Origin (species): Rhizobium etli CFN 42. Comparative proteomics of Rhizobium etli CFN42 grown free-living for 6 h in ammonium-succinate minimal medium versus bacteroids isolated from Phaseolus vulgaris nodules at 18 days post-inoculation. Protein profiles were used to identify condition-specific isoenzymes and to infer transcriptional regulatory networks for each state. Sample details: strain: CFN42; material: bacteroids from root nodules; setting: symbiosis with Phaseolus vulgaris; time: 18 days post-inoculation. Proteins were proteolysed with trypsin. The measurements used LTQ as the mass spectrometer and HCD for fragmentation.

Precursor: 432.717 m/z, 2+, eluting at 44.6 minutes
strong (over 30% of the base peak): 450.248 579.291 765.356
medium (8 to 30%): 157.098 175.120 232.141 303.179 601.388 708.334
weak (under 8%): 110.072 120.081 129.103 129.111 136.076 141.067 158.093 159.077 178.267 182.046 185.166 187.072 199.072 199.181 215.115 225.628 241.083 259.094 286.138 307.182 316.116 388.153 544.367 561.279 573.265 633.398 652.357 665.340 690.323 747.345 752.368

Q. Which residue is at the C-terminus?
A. R, that is, arginine.

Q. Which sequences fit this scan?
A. VGEEFAGR
Reliability: high, 99%

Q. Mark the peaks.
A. immonium F (120.08), a2+ (129.10), b2+ (157.10), y1-NH3+ (158.09), int GE-CO (159.08), y1+ (175.12), int GE (187.07), y2-NH3+ (215.12), y4++ (225.63), y2+ (232.14), int EE-H2O (241.08), int EE (259.09), b3+ (286.14), y3+ (303.18), int GEE (316.12), y4+ (450.25), y5-H2O+ (561.28), y5+ (579.29), y6+ (708.33), y7-H2O+ (747.35), y7+ (765.36)

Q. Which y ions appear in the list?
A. y1, y2, y3, y4, y5, y6 and y7.